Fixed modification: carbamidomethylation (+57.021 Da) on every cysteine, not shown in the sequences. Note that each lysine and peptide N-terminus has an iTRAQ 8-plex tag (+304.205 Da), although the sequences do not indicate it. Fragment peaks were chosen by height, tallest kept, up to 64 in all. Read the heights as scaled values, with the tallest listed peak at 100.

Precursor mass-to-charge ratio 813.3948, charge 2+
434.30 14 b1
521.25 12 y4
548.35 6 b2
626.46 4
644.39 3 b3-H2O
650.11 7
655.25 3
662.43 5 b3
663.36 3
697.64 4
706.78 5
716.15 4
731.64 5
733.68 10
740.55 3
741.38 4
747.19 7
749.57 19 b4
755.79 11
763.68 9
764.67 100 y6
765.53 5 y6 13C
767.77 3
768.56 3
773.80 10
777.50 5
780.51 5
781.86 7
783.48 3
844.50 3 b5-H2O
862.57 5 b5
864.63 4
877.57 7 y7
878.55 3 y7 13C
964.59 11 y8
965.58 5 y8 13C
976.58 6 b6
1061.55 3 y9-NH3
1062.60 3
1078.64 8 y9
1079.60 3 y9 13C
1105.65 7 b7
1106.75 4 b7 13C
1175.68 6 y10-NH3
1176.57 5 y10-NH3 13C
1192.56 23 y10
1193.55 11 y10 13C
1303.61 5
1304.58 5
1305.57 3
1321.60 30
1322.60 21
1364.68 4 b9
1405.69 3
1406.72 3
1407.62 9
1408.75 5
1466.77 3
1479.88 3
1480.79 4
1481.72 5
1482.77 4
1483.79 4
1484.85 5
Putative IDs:
1. ENNSLNECVSR, probability 99%
Modifications: only the fixed ones
Calculated monoisotopic mass: 1624.7782 Da
Intensity explained: 54%
Backbone bonds with an ion: 8 of 10
Protein match: Nucleolar and spindle associated protein 1 (Nusap1, D4AAK2)
Position in protein: 362-372

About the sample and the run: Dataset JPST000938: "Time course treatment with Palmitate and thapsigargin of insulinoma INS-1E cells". Sample species: Rattus rattus. Experimental condition: material: INS-1E insulinoma cells; strain: INS-1E. Protein digestion was performed with trypsin. Mass spectrometer LTQ Orbitrap Velos, fragmentation CID. Expect fragment mass errors of up to 0.5 m/z.